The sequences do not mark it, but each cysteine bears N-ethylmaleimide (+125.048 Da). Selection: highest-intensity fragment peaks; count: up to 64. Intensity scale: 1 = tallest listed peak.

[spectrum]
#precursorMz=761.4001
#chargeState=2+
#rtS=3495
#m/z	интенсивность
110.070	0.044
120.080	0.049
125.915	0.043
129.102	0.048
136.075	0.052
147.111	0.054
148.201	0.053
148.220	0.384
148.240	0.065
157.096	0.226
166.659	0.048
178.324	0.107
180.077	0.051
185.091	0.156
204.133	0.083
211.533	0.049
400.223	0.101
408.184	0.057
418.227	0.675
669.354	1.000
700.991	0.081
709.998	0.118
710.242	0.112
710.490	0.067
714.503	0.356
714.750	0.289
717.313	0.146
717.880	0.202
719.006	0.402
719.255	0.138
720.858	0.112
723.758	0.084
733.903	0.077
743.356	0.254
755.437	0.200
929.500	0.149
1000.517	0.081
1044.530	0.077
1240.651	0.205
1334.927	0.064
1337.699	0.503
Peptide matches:
1) SPPPVDSSPPPFLGK [99%]
Modified residues: none
Monoisotopic mass: 1520.7875 Da
Precursor error: -1.2 ppm
Intensity explained: 42%
Protein: BY PROTMAP: gi|472585224|gb|EMS22790.1| START-like domain protein [Rhodosporidium toruloides NP11] gi|647400007|emb|CDR45070.1| RHTO0S10e04786g1_1 [Rhodosporidium toruloides] (FGENESH: predicted gene_6.209, A0A0K3CJS5)
Protein's organism: Rhodotorula toruloides
Residues whose order the peaks leave open: P4-V5, P9-L13
Fragment assignments:
- 669.354: y13++
- 1337.699: y13+
- 157.096: a2+
- 1240.651: y12+
- 717.880: y14++
- 755.437: y7+
- 185.091: b2+
- 929.500: y9+
- 204.133: y2+
- 1044.530: y10+
- 147.111: y1+
- 120.080: immonium F
- 129.102: y1-H2O+

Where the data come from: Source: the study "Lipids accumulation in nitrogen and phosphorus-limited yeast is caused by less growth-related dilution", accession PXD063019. Species listed for the study: Yarrowia lipolytica and Rhodotorula toruloides. Recorded for this sample: strain: IFO0880; material: cells; method: label-free data-dependent acquisition, Orbitrap Fusion Lumos. Peptides were produced with trypsin as the protease. Which fragmentation method? HCD.